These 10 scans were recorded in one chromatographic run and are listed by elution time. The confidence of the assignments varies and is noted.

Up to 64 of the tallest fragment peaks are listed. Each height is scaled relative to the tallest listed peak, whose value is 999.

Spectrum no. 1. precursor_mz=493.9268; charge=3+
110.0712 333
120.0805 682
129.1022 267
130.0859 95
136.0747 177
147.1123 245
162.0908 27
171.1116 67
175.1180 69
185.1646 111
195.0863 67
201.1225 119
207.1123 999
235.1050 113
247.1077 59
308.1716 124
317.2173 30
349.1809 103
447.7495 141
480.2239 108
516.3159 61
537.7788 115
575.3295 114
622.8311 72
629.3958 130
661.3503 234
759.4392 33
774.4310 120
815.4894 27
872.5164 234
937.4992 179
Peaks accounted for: y1 (147.1123), y3 (317.2173), y7 (661.3503), y8 (774.4310), y9 (937.4992), y10^2 (537.7788), y12^2 (622.8311), b2 (235.1050), y1-H2O (129.1022), y1-NH3 (130.0859), a2 (207.1123), internal LG (171.1116), internal GH (195.0863), internal LGH (308.1716), imm(H) (110.0712), imm(F) (120.0805), imm(Y) (136.0747)
Proposed sequence: SFLGHYIGASEGLK at M+1 (99%)
Modifications: none
Chemical formula: C68H103N17O20
Monoisotopic mass: 1477.7565 Da

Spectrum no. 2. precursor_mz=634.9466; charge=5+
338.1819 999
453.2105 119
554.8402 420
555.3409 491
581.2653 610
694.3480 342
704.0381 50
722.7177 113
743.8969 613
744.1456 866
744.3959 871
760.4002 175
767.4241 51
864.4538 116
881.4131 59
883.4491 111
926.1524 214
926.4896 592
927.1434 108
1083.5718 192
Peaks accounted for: y2 (338.1819), y3 (453.2105), y4 (581.2653), y5 (694.3480), y7 (864.4538), y23^3 (883.4491), y24^3 (926.1524), y24^3 13C (926.4896)
Proposed sequence: VVPVKIEEAPVKGGRPYLVC(+57.02)N(+0.98)GLLQDYR (80%); or VVPVKIEEAPVKGGRPYLVC(+57.02)NGLLQDYR at M+1 (10%)

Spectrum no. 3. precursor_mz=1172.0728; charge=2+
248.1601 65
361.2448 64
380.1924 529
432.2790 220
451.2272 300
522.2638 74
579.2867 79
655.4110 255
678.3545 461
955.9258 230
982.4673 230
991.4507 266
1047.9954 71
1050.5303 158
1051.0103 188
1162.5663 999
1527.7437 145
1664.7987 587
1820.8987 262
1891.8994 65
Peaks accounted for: y2 (248.1601), y3 (361.2448), y4 (432.2790), y13 (1527.7437), y14 (1664.7987), y16 (1820.8987), y17 (1891.8994), y19^2 (1050.5303), b3 (380.1924), b4 (451.2272), b5 (522.2638), b6 (579.2867), b7 (678.3545), b17^2 (955.9258), b18^2 (991.4507), b19^2 (1047.9954), b18-H2O^2 (982.4673), precursor-H2O^2 (1162.5663)
Proposed sequence: EIHAAGVHDFGENYLQEALTK at M+1 (98%)
Modifications: none
Chemical formula: C104H156N28O34
Monoisotopic mass: 2341.1339 Da

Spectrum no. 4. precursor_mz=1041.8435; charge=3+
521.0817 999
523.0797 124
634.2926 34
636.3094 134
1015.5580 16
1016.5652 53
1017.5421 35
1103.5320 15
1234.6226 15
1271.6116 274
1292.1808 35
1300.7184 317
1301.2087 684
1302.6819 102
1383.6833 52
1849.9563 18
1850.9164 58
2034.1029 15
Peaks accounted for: y5 (634.2926), y11 (1103.5320), y13 (1271.6116), y13^2 (636.3094), b12-H2O (1302.6819)
Proposed sequence: LGFEDRITSTISVDDSLPAGGQGAVGIEC(+57.02)R at M+3 (55%)

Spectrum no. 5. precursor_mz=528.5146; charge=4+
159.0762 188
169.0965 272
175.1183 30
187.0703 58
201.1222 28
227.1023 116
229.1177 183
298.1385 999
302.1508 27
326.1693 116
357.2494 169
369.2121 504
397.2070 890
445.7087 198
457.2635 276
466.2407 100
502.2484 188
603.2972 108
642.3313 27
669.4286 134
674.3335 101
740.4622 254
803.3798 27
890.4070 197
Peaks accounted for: y1 (175.1183), y3 (466.2407), y4 (603.2972), y4^2 (302.1508), y5 (674.3335), y6 (803.3798), y7 (890.4070), y7^2 (445.7087), y8^2 (502.2484), b2 (187.0703), a2 (159.0762)
Proposed sequence: DAIDREFFLLSEAHYQR at M+1 (99%)
Modifications: none
Chemical formula: C95H140N26O29
Monoisotopic mass: 2109.0280 Da

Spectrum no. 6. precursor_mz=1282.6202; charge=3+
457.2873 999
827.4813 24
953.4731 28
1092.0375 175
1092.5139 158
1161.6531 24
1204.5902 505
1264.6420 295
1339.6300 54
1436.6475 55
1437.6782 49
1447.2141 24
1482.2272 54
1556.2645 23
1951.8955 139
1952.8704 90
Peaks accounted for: y4 (457.2873), y10 (1161.6531), y19^2 (1092.0375), y21^2 (1204.5902), y27^2 (1482.2272), b14 (1437.6782)
Proposed sequence: LGNEGYTFANVN(+0.98)GVPQPNDQDHTVDIMFVVDPGKR at M+1 (45%); or LGNEGYTFAN(+0.98)VNGVPQPNDQDHTVDIMFVVDPGKR at M+1 (10%)

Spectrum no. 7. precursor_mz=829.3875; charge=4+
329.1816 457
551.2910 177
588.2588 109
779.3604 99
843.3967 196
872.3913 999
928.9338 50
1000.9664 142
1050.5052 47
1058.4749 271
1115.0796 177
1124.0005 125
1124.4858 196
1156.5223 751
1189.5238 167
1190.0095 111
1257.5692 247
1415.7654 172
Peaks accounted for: y4 (551.2910), y6 (843.3967), y9 (1156.5223), y10 (1257.5692), y13^2 (779.3604), y15^2 (872.3913), y16^2 (928.9338), y18^2 (1000.9664), y19^2 (1058.4749), y20^2 (1124.0005), b3 (329.1816)
Proposed sequence: SIQLGFSSVM(+15.99)MDGSLGEDGKTPTDYEYNVR at M+2 (75%); or SIQLGFSSVMM(+15.99)DGSLGEDGKTPTDYEYNVR at M+2 (15%)

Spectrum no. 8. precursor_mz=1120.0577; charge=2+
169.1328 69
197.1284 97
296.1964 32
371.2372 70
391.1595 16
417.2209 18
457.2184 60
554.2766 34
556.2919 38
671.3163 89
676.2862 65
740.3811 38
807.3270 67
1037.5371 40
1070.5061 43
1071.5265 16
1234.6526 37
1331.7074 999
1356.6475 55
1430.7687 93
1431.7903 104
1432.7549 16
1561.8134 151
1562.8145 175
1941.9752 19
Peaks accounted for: y3 (371.2372), y11 (1234.6526), y12 (1331.7074), y13 (1430.7687), y14 (1561.8134), b6 (676.2862), b7 (807.3270), internal VP-CO (169.1328), internal VP (197.1284), internal FDQ (391.1595), y14 13C (1562.8145)
Proposed sequence: ADFDQVMVPNYSPAAFIPVR at M+2 (90%)
Modifications: none
Chemical formula: C103H153N25O29S
Monoisotopic mass: 2236.0987 Da

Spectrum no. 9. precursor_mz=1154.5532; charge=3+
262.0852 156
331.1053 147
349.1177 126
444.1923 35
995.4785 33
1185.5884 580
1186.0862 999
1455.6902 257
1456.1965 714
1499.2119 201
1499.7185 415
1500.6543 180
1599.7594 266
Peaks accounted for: y8 (995.4785), y20^2 (1185.5884), y25^2 (1455.6902), y26^2 (1499.2119), b2 (262.0852), b3 (349.1177), b3-H2O (331.1053), b4-H2O (444.1923), y20^2 13C (1186.0862), y25^2 13C (1456.1965), y26^2 13C (1499.7185)
Proposed sequence: TC(+57.02)SISPDVNDPGFRNVTFDELVENYIEATR at M+3 (35%); or TC(+57.02)SISPDVN(+0.98)DPGFRNVTFDELVENYIEATR at M+2 (15%); or TC(+57.02)SISPDVNDPGFRN(+0.98)VTFDELVENYIEATR at M+2 (10%)

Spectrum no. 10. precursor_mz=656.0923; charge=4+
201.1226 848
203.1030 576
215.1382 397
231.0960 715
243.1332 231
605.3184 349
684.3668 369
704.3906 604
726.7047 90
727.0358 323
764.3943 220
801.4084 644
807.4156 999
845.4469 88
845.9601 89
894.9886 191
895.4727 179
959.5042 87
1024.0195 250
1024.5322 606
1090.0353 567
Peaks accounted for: y14^2 (845.4469), y15^2 (894.9886), y16^2 (959.5042), y17^2 (1024.0195), y18^3 (726.7047), y19^3 (764.3943), y20^3 (807.4156), b2 (201.1226), y13-NH3^2 (801.4084), b12-H2O^2 (684.3668), y18^3 13C (727.0358)
Proposed sequence: TVELMEEVAKRVEQQGIEAWFK at M+1 (70%); or TVELMEEVAKRVEQEGIEAWFK (20%)

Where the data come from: Sample source (organism): Pseudomonas putida KT2440. The study asks how loss of the tRNA pseudouridine synthases TruA or RluA changes the proteome of Pseudomonas putida, in relation to an elevated mutation frequency. Wild-type, truA deletion and rluA deletion strains were grown in three independent cultures each to mid-log phase and compared by label-free whole-cell proteomics. Conditions of this sample: strain: PaW85 (KT2440 isogenic); material: whole cells; genotype: wild type; medium: M9 glucose + casamino acids; time: mid-log phase. Protein cleavage by trypsin. Instrument = LTQ Orbitrap XL.